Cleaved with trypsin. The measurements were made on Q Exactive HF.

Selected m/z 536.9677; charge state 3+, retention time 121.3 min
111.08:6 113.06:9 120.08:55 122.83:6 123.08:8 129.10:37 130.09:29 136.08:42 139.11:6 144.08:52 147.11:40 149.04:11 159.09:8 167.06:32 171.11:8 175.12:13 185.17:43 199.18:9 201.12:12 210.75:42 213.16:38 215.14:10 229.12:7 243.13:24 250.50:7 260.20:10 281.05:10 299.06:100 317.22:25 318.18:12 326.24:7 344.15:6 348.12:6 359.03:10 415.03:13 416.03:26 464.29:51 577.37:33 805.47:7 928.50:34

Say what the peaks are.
{"120.08": "immonium F", "129.10": "y1-H2O", "130.09": "y1-NH3", "136.08": "immonium Y", "147.11": "y1", "171.11": "int(GL)", "185.17": "a2", "201.12": "int(DI-CO)", "213.16": "b2", "215.14": "int(LE-CO)", "229.12": "int(DI)", "243.13": "int(LE)", "260.20": "y2", "317.22": "y3", "318.18": "int(IFG)", "326.24": "b3", "344.15": "int(DDI)", "464.29": "y4", "577.37": "y5", "805.47": "y7"}

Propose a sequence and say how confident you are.
VLLEYADDIIFGLK
Confidence in the match: confident, 99%
Next best: none in contention

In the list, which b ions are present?
b2 and b3.

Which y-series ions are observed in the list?
y1, y2, y3, y4, y5 and y7.

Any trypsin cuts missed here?
No.

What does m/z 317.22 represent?
Peak m/z 317.22 -> y3: the last 3 residues (GLK), charge 1+.